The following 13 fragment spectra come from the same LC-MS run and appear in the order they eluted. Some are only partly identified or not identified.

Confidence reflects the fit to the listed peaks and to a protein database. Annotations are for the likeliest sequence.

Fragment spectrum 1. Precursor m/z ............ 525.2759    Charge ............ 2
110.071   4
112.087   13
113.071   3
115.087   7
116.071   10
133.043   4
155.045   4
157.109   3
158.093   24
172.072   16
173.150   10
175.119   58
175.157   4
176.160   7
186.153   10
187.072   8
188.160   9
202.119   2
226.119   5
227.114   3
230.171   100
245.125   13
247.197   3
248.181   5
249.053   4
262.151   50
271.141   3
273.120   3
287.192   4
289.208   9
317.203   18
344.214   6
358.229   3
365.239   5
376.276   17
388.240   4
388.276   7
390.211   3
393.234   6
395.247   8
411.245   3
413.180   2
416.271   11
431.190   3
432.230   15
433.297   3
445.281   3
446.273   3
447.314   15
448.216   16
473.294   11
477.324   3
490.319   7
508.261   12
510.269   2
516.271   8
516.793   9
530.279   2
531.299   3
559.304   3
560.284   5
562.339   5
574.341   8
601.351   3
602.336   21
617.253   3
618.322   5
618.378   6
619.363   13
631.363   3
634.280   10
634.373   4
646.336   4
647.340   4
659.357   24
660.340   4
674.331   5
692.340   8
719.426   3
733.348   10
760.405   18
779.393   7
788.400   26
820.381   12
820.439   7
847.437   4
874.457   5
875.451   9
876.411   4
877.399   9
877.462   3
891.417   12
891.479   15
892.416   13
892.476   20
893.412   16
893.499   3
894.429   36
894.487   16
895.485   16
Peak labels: y1 +R = 175.119; y2 +S = 262.151; y4 +GE = 448.216; y6 +GE = 634.280; y7 +V = 733.348; b1 +(+229.16)-S = 317.203; b2 +V = 416.271; b3 +G = 473.294; b4 +E = 602.336; b5 +G = 659.357; b6 +E = 788.400; y1-H2O = 157.109; y1-NH3 = 158.093; y2-NH3 = 245.125; y4-NH3 = 431.190; y6-NH3 = 617.253; a1 = 289.208; a2 = 388.276; a4 = 574.341; a5 = 631.363; a6 = 760.405; precursor-H2O++ = 516.271; imm R-NH3 = 112.087; tag ion = 230.171
Peptide call: (+229.16)-SVGEGESR (prob. 0.90)
Modified residues: a TMT 6/10/11-plex tag on the N-terminus; Organism: Saccharomyces cerevisiae; Precursor neutral mass: 1048.537 Da

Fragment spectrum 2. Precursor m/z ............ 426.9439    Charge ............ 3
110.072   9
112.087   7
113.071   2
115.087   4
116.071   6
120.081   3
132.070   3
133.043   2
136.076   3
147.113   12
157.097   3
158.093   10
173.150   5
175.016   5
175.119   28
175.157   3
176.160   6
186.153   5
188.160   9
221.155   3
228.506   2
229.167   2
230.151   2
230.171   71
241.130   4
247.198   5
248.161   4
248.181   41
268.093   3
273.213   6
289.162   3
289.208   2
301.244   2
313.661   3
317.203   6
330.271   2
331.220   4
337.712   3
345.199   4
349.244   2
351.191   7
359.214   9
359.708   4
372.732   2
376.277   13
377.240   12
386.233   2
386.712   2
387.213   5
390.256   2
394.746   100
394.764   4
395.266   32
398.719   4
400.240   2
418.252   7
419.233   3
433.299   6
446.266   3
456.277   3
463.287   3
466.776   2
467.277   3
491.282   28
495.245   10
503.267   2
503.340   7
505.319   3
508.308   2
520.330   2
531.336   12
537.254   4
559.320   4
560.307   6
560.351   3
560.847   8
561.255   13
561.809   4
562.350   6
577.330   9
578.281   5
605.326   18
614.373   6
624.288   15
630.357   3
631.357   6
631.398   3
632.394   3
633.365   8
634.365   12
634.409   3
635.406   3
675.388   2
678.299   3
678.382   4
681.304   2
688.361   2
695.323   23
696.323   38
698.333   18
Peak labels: no assignments
Peptide call: unknown
Precursor neutral mass: 1277.810 Da

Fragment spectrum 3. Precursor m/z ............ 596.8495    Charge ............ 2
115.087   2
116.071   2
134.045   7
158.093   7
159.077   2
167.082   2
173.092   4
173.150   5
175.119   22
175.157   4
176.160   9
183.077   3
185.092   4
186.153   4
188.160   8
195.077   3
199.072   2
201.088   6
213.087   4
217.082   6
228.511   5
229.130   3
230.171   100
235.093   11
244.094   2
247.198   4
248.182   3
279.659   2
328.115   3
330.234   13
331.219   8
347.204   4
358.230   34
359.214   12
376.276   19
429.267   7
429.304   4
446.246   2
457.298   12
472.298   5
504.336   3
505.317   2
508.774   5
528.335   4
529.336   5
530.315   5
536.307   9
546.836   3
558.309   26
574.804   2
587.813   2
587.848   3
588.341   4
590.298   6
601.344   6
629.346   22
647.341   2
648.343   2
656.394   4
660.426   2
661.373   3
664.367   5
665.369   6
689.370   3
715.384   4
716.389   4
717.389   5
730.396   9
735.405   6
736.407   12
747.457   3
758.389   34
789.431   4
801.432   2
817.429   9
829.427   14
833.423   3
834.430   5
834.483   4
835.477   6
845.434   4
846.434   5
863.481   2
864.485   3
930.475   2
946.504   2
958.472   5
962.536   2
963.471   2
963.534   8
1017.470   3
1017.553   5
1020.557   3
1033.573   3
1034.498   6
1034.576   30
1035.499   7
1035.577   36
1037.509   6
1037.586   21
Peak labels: y1 +K(+229.16) = 376.276; y2 +Q = 504.336; y4 +GV = 660.426; y5 +S = 747.457; y6 +S = 834.483; b1 +(+229.16)-E = 359.214; b2 +S = 446.246; b4 +SG = 590.298; b5 +V = 689.370; b6 +Q = 817.429; a1 = 331.219; a5 = 661.373; a6 = 789.431; precursor-H2O++ = 587.848; precursor-NH3++ = 588.341; tag ion = 230.171
Peptide call: (+229.16)-ESSGVQK(+229.16) (prob. 0.65)
Precursor neutral mass: 1191.684 Da

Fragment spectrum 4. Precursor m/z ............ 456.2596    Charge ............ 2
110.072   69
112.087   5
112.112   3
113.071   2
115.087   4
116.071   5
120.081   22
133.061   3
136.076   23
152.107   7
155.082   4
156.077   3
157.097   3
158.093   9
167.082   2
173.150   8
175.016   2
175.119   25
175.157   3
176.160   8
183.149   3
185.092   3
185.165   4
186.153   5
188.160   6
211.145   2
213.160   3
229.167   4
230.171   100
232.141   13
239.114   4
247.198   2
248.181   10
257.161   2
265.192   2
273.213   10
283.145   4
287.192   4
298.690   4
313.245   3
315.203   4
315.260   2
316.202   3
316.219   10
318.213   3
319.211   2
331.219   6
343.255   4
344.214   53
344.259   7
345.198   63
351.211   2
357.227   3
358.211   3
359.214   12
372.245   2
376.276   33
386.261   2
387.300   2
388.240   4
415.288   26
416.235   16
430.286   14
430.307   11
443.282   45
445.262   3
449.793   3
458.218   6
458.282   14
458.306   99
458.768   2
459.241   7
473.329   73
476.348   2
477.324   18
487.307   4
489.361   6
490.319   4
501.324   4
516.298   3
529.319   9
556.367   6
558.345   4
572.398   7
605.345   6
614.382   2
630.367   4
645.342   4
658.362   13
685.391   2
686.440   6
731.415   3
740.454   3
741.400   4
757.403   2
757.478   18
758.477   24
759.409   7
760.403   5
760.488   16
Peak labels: no assignments
Peptide call: no confident match
Precursor neutral mass: 910.505 Da

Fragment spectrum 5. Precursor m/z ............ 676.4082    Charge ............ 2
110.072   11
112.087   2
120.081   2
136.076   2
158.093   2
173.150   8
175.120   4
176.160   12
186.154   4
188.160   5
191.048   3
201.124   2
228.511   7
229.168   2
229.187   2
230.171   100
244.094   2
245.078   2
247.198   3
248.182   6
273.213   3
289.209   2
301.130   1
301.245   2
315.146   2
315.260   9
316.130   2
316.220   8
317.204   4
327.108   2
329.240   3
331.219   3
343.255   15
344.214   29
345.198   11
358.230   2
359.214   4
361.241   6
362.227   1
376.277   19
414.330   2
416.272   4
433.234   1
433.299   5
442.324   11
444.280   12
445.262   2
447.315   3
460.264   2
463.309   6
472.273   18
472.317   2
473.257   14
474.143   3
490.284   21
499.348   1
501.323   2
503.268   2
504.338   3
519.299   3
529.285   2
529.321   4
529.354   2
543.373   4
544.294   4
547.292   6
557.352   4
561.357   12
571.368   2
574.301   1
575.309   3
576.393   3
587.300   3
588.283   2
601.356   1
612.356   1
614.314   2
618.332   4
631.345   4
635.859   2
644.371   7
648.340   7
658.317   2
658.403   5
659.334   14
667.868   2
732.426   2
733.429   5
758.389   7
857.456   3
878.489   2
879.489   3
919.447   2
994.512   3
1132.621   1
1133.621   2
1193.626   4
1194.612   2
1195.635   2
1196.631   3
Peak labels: no assignments
Peptide call: unidentified
Precursor neutral mass: 1350.802 Da

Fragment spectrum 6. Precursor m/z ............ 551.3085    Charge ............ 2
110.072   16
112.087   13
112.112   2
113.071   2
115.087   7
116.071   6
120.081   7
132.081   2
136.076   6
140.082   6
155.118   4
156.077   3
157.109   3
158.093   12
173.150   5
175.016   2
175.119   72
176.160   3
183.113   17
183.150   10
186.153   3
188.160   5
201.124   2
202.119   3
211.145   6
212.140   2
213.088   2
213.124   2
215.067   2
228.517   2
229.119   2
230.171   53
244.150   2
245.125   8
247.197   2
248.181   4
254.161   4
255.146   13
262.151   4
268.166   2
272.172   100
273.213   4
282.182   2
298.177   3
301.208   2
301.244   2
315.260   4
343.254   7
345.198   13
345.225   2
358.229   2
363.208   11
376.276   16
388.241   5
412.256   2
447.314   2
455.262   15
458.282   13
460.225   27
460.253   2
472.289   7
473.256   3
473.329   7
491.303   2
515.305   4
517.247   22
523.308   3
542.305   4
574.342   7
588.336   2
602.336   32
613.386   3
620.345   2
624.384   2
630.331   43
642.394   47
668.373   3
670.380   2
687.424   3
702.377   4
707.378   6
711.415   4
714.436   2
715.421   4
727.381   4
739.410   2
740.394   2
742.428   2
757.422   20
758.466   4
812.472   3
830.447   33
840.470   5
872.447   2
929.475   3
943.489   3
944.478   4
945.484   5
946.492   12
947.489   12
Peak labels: y1 +R = 175.119; y2 +P = 272.172; b1 +(+229.16)-L = 343.254; b2 +D = 458.282; b3 +G = 515.305; b4 +S = 602.336; b5 +I = 715.421; b6 +D = 830.447; y1-H2O = 157.109; y1-NH3 = 158.093; y2-H2O = 254.161; y2-NH3 = 255.146; a1 = 315.260; a4 = 574.342; a5 = 687.424; precursor-H2O++ = 542.305; imm R-NH3 = 112.087; tag ion = 230.171
Peptide call: (+229.16)-LDGSIDPR (prob. 0.85)
Modified residues: a TMT 6/10/11-plex tag on the N-terminus; Organism: Saccharomyces cerevisiae; Precursor neutral mass: 1100.602 Da

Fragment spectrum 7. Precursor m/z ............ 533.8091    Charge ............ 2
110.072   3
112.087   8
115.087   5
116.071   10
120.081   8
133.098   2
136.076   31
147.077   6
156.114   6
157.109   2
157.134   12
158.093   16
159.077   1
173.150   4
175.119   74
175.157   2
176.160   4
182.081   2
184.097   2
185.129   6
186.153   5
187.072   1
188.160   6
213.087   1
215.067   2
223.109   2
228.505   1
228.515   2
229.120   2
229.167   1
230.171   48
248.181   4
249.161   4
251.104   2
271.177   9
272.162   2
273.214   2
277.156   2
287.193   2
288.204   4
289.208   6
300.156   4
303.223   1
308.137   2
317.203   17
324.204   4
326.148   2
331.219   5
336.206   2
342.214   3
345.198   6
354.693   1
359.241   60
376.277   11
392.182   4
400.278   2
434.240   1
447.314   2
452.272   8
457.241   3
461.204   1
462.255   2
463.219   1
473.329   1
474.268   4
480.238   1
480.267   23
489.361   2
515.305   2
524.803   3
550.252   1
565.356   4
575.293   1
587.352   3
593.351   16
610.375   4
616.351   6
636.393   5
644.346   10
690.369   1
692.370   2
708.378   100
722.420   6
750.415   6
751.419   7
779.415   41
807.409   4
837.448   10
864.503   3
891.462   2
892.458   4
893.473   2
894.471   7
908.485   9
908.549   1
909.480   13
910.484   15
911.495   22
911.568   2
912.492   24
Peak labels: y1 +R = 175.119; y2 +I = 288.204; y3 +A = 359.241; y4 +D = 474.268; y5 +I = 587.352; y6 +Y = 750.415; b1 +(+229.16)-S = 317.203; b2 +Y = 480.267; b3 +I = 593.351; b4 +D = 708.378; b5 +A = 779.415; y1-H2O = 157.109; y1-NH3 = 158.093; y2-NH3 = 271.177; y3-NH3 = 342.214; y4-NH3 = 457.241; b2-H2O = 462.255; b4-H2O = 690.369; a1 = 289.208; a2 = 452.272; a3 = 565.356; a5 = 751.419; precursor-H2O++ = 524.803; internal-AI-CO = 157.134; internal-DA-CO = 159.077; internal-AI = 185.129; internal-DA = 187.072; internal-ID = 229.120; internal-YI-CO = 249.161; internal-YI = 277.156; internal-IDA = 300.156; internal-YID = 392.182; internal-YIDA = 463.219; imm R-NH3 = 112.087; imm Y = 136.076; tag ion = 230.171
Peptide call: (+229.16)-SYIDAIR (prob. 0.90)
Modified residues: a TMT 6/10/11-plex tag on the N-terminus; Organism: Saccharomyces cerevisiae; Precursor neutral mass: 1065.604 Da

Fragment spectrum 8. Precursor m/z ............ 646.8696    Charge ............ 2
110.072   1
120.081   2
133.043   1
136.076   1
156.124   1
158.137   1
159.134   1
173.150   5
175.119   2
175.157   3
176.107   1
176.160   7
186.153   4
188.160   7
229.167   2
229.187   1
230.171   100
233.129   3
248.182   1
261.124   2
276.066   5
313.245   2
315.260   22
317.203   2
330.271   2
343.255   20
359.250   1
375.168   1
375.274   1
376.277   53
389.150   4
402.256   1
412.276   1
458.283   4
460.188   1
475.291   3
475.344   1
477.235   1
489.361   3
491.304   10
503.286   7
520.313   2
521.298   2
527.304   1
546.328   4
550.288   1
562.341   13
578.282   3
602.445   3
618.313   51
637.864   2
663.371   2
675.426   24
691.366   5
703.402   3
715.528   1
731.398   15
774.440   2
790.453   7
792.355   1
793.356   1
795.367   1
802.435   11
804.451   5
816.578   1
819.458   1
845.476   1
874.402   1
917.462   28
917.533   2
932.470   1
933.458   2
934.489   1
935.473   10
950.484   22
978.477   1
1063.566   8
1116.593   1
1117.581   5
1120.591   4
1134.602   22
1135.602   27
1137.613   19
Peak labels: y1 +K(+229.16) = 376.277; y2 +D = 491.304; y3 +A = 562.341; y4 +L = 675.426; y5 +D = 790.453; y6 +C(+57.02) = 950.484; b1 +(+229.16)-I = 343.255; b2 +C(+57.02) = 503.286; b3 +D = 618.313; b4 +L = 731.398; b5 +A = 802.435; b6 +D = 917.462; y1-NH3 = 359.250; y6-H2O = 932.470; y6-NH3 = 933.458; a1 = 315.260; a2 = 475.291; a4 = 703.402; a5 = 774.440; precursor-H2O++ = 637.864; internal-C(+57.02)D = 276.066; internal-C(+57.02)DL = 389.150; internal-C(+57.02)DLA = 460.188; imm C(cam) = 133.043; tag ion = 230.171
Peptide call: (+229.16)-IC(+57.02)DLADK(+229.16) (prob. 0.95)
Modified residues: a TMT 6/10/11-plex tag on the N-terminus, carbamidomethylation on C2 and a TMT 6/10/11-plex tag on K7; Organism: Saccharomyces cerevisiae; Precursor neutral mass: 1291.725 Da

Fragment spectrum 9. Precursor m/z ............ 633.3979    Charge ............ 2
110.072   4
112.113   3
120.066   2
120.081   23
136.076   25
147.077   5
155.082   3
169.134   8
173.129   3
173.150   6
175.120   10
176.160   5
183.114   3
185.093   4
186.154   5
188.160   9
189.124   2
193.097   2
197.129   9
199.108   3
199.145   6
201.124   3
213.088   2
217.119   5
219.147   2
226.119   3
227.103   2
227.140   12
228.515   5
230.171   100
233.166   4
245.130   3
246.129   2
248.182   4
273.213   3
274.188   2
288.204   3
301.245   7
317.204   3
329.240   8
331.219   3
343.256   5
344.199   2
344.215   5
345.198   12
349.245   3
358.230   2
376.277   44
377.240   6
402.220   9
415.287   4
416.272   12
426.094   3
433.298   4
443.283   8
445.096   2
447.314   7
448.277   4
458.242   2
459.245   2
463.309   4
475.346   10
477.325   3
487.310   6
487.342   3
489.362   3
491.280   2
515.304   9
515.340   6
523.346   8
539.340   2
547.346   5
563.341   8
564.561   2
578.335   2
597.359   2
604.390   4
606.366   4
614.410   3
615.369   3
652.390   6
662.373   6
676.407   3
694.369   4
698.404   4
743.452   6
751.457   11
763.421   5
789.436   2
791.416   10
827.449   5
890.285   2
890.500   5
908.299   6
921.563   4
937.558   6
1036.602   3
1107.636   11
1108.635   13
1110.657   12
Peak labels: y1 +K(+229.16) = 376.277; y2 +F = 523.346; y3 +E = 652.390; y4 +V = 751.457; y6 +SV = 937.558; b1 +(+229.16)-V = 329.240; b2 +S = 416.272; b3 +V = 515.340; b4 +V = 614.410; b5 +E = 743.452; a1 = 301.245; a3 = 487.342; imm F = 120.081; tag ion = 230.171
Peptide call: (+229.16)-VSVVEFK(+229.16) (prob. 0.75)
Precursor neutral mass: 1264.781 Da

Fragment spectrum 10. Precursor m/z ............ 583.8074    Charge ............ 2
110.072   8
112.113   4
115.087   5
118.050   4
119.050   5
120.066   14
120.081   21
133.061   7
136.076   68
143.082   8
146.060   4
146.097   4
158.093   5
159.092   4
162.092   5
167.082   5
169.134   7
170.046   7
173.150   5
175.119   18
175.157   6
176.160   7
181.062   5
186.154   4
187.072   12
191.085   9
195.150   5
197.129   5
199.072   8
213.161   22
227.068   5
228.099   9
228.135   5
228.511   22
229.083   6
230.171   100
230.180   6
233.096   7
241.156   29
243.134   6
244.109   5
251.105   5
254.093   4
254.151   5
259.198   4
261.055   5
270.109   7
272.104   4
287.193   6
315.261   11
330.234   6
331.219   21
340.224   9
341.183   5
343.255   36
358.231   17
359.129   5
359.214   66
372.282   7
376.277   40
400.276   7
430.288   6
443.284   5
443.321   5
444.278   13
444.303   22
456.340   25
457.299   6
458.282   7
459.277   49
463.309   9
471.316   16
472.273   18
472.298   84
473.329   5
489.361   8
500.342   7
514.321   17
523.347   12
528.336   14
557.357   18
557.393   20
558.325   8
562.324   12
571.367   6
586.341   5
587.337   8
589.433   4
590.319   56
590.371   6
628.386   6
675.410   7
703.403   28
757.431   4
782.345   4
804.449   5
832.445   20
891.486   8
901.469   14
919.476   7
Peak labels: no assignments
Peptide call: not identified
Precursor neutral mass: 1165.600 Da

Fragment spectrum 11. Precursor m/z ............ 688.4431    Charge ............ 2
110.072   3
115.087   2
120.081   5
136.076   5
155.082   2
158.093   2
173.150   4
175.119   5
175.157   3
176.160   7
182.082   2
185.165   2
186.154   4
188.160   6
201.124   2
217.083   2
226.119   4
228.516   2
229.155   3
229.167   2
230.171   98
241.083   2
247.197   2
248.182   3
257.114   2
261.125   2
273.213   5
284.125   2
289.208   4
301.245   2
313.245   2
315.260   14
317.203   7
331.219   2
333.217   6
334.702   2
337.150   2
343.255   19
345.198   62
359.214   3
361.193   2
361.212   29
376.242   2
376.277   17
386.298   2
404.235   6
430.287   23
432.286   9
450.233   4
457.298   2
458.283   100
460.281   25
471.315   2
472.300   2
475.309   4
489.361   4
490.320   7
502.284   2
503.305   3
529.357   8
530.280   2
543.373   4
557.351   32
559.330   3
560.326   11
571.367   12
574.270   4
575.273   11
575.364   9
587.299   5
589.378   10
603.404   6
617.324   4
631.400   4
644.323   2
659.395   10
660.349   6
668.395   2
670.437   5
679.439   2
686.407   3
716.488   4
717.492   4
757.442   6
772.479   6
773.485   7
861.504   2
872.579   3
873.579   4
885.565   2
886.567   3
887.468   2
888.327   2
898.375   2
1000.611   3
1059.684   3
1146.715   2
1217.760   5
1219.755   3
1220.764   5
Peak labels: no assignments
Peptide call: none found
Precursor neutral mass: 1374.872 Da

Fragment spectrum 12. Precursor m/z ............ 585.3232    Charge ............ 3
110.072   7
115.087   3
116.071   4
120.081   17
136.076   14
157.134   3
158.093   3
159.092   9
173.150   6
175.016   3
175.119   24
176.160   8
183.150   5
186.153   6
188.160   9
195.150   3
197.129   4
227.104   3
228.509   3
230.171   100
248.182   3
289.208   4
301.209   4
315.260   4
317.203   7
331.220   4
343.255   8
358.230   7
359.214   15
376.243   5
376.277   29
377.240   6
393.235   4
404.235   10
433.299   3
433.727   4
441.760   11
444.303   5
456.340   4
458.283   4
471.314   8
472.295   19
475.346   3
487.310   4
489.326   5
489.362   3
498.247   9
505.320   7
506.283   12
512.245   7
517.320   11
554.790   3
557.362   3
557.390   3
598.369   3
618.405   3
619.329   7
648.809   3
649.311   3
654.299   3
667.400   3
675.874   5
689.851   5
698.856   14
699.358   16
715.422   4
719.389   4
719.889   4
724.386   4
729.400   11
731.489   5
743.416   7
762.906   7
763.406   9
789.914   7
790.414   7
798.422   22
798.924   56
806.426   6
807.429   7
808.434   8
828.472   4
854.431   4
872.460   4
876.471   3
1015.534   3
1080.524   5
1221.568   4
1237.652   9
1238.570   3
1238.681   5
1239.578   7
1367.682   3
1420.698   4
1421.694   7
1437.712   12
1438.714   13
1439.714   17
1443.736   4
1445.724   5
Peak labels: no assignments
Peptide call: unidentified
Precursor neutral mass: 1752.948 Da

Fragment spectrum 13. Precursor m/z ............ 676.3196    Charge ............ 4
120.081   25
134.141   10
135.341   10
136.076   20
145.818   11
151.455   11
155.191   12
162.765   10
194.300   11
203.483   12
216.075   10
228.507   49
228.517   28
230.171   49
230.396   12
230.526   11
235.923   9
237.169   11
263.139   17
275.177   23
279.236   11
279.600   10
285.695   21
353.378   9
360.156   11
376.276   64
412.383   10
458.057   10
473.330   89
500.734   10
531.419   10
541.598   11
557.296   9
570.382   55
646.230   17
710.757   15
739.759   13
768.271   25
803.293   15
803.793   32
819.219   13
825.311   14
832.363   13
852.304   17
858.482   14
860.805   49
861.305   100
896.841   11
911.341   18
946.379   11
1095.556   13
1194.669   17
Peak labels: no assignments
Peptide call: none found
Precursor neutral mass: 2701.249 Da

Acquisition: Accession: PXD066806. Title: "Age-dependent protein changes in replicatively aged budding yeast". The sample was prepared from Saccharomyces cerevisiae. Nuclei isolated with a kit, bead-beaten in urea buffer, reduced, alkylated, methanol/chloroform precipitated, trypsin digested, C18 desalted, TMT labelled and pooled; nano C18 LC, 2 h gradient, Q Exactive HF-X, HCD MS2. The protease here was trypsin.